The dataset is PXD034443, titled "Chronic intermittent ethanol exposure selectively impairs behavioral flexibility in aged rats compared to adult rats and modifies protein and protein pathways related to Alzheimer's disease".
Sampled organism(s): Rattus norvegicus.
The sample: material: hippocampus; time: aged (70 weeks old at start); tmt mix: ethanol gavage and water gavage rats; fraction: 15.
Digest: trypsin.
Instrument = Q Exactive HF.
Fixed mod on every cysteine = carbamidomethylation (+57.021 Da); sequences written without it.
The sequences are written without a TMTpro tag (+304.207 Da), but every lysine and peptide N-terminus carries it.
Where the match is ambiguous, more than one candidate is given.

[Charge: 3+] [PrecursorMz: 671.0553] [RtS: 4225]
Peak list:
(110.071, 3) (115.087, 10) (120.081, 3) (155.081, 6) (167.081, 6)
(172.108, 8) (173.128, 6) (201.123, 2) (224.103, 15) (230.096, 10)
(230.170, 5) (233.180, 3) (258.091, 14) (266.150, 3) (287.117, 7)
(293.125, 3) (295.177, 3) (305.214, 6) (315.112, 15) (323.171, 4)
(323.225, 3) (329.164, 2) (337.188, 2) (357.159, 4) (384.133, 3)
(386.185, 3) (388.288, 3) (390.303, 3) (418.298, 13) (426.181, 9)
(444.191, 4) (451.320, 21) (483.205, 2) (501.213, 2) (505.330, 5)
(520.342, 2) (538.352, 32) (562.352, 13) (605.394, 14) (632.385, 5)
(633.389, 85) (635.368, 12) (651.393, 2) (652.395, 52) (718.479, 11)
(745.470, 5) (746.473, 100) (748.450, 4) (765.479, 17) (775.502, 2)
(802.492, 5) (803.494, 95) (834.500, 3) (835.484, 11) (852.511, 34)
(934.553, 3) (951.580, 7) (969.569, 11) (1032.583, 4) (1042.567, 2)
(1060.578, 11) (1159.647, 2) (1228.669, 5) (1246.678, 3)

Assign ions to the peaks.
451.320 y1
538.352 y2
652.395 y3
765.479 y4
852.511 y5
951.580 y6
418.298 b1
505.330 b2
562.352 b3
633.389 b4
746.473 b5
803.494 b6
1060.578 b8
1159.647 b9
1246.678 b10
520.342 y2-18
635.368 y3-17
748.450 y4-17
834.500 y5-18
835.484 y5-17
934.553 y6-17
1042.567 b8-18
1228.669 b10-18
390.303 a1
605.394 a4
718.479 a5
775.502 a6
1032.583 a8
155.081 int GP
173.128 int SL-28
201.123 int SL
230.096 int PC-28
258.091 int PC
315.112 int GPC
357.159 int PCV
444.191 int PCVS
305.214 intact tag

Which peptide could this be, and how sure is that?
ISGAIGPCVSLNSK
Match confidence: confident, 99%